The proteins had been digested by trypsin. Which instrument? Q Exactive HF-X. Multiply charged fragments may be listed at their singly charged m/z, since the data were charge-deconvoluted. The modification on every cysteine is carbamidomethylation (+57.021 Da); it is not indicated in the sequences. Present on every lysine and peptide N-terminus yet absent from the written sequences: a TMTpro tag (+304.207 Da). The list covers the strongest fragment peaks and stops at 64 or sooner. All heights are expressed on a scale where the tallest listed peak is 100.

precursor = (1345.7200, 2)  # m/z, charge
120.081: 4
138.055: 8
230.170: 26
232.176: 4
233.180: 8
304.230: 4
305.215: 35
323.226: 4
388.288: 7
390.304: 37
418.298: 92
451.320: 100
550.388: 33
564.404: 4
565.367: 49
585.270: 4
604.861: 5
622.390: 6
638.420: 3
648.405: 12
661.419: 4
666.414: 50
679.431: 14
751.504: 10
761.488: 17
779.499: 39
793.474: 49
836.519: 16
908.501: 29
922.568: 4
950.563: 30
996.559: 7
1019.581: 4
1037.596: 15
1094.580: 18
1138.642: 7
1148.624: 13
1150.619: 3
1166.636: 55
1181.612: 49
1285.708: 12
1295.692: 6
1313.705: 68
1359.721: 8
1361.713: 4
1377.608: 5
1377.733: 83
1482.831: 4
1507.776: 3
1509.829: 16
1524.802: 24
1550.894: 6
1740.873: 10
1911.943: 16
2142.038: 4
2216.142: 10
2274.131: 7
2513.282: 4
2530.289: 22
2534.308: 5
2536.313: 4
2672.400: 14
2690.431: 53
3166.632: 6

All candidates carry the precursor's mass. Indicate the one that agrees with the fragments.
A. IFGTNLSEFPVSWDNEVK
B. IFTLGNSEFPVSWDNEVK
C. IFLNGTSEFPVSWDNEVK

B, which is IFTLGNSEFPVSWDNEVK. In terms of matched b and y ions, the counts are 18 for A, 21 for B and 17 for C.

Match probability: 99%
Annotated peaks: 120.081 imm. F, 305.215 tag ion, 390.304 a(1), 418.298 b(1), 451.320 y(1), 550.388 y(2), 565.367 b(2), 585.270 internal PVSWD, 638.420 a(3), 648.405 b(3)-H2O, 661.419 y(3)-H2O, 666.414 b(3), 679.431 y(3), 751.504 a(4), 761.488 b(4)-H2O, 779.499 b(4), 793.474 y(4), 836.519 b(5), 908.501 y(5), 922.568 a(6), 950.563 b(6), 1019.581 b(7)-H2O, 1037.596 b(7), 1094.580 y(6), 1138.642 a(8), 1148.624 b(8)-H2O, 1166.636 b(8), 1181.612 y(7), 1285.708 a(9), 1295.692 b(9)-H2O, 1313.705 b(9), 1359.721 y(9)-H2O, 1377.733 y(9), 1507.776 y(10)-NH3, 1509.829 b(11), 1524.802 y(10), 1740.873 y(12), 1911.943 y(14), 2690.431 prec